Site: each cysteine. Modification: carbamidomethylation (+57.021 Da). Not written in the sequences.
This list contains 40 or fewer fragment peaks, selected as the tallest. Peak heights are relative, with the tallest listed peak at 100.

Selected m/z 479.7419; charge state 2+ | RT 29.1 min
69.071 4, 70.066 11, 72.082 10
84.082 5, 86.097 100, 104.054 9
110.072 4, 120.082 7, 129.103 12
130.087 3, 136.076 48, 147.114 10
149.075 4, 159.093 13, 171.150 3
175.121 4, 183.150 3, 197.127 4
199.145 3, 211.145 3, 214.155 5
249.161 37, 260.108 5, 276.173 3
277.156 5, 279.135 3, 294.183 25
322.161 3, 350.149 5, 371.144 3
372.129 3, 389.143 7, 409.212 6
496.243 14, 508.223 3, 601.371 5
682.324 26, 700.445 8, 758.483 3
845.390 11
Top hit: IYWSDFK
Estimated confidence: 99%
Other contenders: none found
Chemical formula: C48H63N9O12
Precursor mass error: +10.0 ppm
Explained intensity: 75%
Bonds covered: 6 of 6
Protein match: Low-density lipoprotein receptor-related protein 2 (LRP2, P98164)
Protein positions: 4244-4250
Protein's organism: Homo sapiens
Precursor neutral mass: 957.469 Da
Stretches of unproven order: none
Peak labels: 84.082 -> immonium K-17, 86.097 -> immonium L/I, 120.082 -> immonium F, 129.103 -> y1-18, 130.087 -> y1-17, 136.076 -> immonium Y, 147.114 -> y1, 159.093 -> immonium W, 249.161 -> a2, 276.173 -> y2-18, 277.156 -> b2, 294.183 -> y2, 350.149 -> internal-YW, 409.212 -> y3, 496.243 -> y4, 682.324 -> y5, 845.390 -> y6

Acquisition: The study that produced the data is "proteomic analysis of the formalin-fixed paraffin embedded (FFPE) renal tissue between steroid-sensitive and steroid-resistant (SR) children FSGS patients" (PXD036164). Sample source (organism): Homo sapiens. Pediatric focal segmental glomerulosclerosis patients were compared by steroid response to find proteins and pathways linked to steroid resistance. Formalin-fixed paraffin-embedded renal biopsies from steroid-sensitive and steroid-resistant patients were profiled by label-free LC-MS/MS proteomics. Sample conditions: material: kidney biopsy, formalin-fixed paraffin-embedded; clinical group: focal segmental glomerulosclerosis (children). The protease here was trypsin. The mass spectrometer used was Q Exactive HF, with HCD as the fragmentation method.